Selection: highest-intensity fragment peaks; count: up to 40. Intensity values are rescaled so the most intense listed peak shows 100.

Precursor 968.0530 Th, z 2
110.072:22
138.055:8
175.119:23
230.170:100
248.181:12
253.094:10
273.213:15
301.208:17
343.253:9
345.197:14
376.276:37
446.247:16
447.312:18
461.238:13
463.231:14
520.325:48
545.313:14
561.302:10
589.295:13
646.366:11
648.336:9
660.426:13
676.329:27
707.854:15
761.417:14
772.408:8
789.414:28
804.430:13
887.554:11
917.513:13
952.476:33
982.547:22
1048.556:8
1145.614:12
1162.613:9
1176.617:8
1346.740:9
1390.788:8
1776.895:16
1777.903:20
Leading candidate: [+229.1629]-DTVTTGLMGAVNVAK[+229.1629], probability 0.99
Theoretical neutral mass: 1934.0912 Da
Mass error: +0.1 ppm
Matched intensity: 39%
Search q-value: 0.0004
Organism: Homo sapiens
Peak annotations:
m/z 230.17: tag ion
m/z 345.20: b1
m/z 376.28: y1
m/z 446.25: b2
m/z 447.31: y2
m/z 545.31: b3
m/z 646.37: b4
m/z 660.43: y4
m/z 804.43: b6
m/z 887.55: y7
m/z 917.51: b7
m/z 1048.56: b8
m/z 1176.62: b10
m/z 1390.79: y12

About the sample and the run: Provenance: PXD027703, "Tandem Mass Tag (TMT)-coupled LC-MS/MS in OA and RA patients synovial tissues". Species sampled: Homo sapiens. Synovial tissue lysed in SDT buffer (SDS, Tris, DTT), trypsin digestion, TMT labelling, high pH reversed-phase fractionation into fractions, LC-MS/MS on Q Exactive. Conditions of this sample: run type: fraction series; material: synovial tissue; mixed groups: rheumatoid arthritis pools and osteoarthritis pools; extract: high pH reversed-phase peptide fraction. The digestion used trypsin. Fragment spectra were generated by HCD and measured on Q Exactive.